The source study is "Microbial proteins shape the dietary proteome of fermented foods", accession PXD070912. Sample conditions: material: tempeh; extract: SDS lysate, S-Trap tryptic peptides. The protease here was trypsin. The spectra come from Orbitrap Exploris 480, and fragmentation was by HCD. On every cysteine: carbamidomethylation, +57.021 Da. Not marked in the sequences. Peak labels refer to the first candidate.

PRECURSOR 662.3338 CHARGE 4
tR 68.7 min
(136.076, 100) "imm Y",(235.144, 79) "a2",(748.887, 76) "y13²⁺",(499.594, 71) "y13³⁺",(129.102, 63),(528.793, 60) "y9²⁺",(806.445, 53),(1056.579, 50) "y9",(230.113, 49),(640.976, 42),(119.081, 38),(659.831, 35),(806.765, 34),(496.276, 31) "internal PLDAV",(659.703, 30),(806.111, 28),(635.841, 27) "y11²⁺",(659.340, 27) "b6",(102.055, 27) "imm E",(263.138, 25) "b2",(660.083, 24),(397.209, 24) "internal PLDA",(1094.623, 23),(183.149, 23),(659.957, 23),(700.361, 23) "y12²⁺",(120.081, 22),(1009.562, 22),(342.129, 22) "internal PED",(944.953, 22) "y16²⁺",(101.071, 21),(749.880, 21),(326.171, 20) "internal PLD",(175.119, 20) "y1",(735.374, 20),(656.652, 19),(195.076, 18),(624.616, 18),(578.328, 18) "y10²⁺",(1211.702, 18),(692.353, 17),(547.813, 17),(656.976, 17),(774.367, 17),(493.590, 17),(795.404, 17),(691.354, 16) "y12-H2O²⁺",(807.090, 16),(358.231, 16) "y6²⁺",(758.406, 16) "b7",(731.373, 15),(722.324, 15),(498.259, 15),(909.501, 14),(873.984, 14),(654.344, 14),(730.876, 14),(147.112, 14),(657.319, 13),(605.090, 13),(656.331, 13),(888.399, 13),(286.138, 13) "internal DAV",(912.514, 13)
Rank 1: VYPLDAVYDNPEDVPEDVKANKR
Estimated probability: 0.90
Modified residues: none
Elemental formula: C117H180N30O40
Precursor error: +3.3 ppm
Intensity explained: 45%
Bonds covered: 10 of 22
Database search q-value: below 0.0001
Precursor neutral mass: 2645.306 Da